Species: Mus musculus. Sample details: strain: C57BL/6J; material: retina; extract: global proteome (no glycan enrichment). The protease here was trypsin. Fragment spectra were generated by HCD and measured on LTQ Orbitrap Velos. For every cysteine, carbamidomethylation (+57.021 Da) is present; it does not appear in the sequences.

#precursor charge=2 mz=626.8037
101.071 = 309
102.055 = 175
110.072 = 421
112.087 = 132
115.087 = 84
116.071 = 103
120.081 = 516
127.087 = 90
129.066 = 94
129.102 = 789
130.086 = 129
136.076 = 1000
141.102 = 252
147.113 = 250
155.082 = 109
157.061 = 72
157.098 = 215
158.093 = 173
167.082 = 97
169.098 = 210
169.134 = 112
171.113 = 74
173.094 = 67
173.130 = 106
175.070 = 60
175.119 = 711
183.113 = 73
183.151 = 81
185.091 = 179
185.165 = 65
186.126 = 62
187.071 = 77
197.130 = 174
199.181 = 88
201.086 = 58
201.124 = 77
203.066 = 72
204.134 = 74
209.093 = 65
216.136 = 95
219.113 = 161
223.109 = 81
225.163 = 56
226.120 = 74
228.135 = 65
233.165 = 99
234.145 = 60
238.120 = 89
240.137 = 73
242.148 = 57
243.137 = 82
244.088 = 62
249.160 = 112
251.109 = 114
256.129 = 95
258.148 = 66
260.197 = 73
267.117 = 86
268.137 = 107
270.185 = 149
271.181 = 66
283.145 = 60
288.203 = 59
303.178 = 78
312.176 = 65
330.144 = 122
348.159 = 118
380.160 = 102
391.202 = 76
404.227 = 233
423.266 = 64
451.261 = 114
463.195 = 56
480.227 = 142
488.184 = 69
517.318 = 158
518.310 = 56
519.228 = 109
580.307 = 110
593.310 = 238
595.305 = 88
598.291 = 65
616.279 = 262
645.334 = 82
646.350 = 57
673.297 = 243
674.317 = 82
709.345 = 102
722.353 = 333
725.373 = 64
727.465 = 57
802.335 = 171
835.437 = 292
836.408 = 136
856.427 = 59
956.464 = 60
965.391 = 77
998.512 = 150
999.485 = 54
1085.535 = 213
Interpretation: (pyro)-QREFEEYIR
Match confidence: almost certain
Alternatives: none close
Chemical formula: C56H81N15O18
Calculated mass: 1251.5884 Da
Error: +3.5 ppm
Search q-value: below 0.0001
Protein match: Transcription elongation regulator 1 (Tcerg1, Q8CGF7)
Neutral mass: 1251.593 Da
Labelled peaks:
y1	175.119
y2	288.203
y3	451.261
y4	580.307
y5	709.345
y6	856.427
b2	268.137
b5	673.297
b6	802.335
b7	965.391
y1-NH3	158.093
y2-NH3	271.181
b3-NH3	380.160
Q immonium	101.071
E immonium	102.055
R-NH3 immonium	112.087
F immonium	120.081
Y immonium	136.076